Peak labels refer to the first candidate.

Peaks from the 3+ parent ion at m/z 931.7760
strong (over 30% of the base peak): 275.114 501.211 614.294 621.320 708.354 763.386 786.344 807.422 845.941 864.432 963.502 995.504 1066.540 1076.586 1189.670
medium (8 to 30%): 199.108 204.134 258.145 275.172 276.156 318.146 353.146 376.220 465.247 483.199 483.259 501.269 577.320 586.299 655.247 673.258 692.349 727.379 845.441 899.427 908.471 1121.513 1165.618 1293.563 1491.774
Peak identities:
204.134 y2
258.145 y3-NH3
275.172 y3
376.220 y4
483.259 b6-H2O
501.269 b6
621.320 y7
708.354 y8
807.422 y9
908.471 y10
995.504 y11
1066.540 y12
1121.513 b11
1165.618 y13
1293.563 b13
Putative IDs: {"GAASTLSESW[+31.9898]VGDFSTVASTVSGSTTAGK": 0.35, "something else": 0.65}
Observed mass: 2792.306 Da

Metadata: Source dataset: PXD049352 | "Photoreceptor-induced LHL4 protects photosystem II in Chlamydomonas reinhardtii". Derived from Chlamydomonas reinhardtii. The peptides result from digestion with trypsin. MS used: Orbitrap Exploris 480.